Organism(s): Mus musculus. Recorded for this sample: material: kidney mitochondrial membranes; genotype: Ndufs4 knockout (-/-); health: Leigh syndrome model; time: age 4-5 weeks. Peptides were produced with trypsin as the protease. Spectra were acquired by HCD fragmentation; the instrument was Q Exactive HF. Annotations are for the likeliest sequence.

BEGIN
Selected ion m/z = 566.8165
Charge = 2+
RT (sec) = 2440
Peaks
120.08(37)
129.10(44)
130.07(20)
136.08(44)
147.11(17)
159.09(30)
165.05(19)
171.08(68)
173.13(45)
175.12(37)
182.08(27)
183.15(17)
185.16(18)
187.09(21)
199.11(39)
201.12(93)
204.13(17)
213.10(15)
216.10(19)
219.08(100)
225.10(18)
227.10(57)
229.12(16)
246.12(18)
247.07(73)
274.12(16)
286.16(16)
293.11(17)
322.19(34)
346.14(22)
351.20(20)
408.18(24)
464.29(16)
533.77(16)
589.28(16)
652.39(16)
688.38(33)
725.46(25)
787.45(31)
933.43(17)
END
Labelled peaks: 129.10 = a2, 136.08 = Y immonium, 182.08 = y1, 293.11 = y2-H2O, 408.18 = y3, 725.46 = b7
Leading candidate: VGDKVLLPEY, tentative, 40%; or something else, tentative, 60%
Neutral mass: 1131.618 Da